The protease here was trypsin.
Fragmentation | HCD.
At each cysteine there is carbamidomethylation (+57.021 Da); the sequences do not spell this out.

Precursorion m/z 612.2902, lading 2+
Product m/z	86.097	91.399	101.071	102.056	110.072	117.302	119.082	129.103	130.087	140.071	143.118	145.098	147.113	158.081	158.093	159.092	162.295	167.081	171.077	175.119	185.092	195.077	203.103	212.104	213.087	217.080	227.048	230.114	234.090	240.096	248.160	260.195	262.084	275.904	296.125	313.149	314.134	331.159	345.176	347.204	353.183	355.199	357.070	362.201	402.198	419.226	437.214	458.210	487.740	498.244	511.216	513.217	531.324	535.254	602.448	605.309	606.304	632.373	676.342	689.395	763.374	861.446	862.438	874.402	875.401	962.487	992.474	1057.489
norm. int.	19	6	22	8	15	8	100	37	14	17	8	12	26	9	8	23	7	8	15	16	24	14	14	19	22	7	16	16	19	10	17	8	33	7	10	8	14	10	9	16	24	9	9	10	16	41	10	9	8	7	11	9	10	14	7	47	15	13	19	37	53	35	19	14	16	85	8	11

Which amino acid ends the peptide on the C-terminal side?
R (arginine).

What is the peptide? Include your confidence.
TCTGDGTALTAR
Estimated probability: 98%

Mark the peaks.
962.487	y10
689.395	y7
861.446	y9
262.084	b2
234.090	a2
86.097	Imm-L/I
212.104	int(GTA-H2O)
347.204	y3
175.119	y1
230.114	int(GTA)
632.373	y6
531.324	y5
158.093	y1-NH3
Looks chimeric with: ETTQSAWGNTK/2 at m/z 611.79, with y1 147.113, y2 248.160, y3 362.201, y4 419.226, y5 605.309, y6 676.342, y7 763.374, y9 992.474